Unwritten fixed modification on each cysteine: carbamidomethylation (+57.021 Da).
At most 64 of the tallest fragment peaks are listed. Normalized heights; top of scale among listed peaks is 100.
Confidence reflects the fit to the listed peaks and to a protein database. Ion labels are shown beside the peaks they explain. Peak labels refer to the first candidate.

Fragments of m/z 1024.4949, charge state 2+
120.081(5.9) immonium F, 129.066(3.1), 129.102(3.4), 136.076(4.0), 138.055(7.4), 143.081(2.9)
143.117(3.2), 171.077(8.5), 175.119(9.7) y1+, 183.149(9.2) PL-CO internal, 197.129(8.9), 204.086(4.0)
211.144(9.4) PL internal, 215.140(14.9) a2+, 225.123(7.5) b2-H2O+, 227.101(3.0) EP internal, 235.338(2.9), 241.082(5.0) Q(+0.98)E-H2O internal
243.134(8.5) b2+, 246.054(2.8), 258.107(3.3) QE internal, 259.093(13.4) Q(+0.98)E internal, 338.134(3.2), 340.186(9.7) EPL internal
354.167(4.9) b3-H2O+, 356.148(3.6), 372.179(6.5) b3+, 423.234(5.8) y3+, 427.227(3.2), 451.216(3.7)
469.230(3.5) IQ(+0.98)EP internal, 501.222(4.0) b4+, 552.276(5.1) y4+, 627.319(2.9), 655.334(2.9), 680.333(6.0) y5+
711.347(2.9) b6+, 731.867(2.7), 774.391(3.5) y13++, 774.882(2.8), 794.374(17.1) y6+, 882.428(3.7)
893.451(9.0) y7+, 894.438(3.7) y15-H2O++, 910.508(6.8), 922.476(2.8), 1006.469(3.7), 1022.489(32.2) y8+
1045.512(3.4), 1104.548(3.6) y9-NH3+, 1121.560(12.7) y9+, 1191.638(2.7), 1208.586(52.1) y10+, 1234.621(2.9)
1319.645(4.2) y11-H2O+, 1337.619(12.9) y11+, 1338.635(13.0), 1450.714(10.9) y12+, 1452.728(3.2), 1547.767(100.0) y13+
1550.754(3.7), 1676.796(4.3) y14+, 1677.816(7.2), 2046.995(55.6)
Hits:
* EIQ(+0.98)EPLESVEVNQETFR | 99%
Elemental formula: C88H138N22O34 | Error: +0.3 ppm | Share of listed intensity explained: 69% | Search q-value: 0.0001 | Protein: Nestin (NES, P48681) | Position in protein: 866-882 | Measured neutral mass: 2046.975 Da

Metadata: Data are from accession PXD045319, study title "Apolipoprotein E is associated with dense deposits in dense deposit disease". Species of origin: Homo sapiens. The sample: material: laser-microdissected glomeruli (FFPE kidney biopsy). The digestion used trypsin.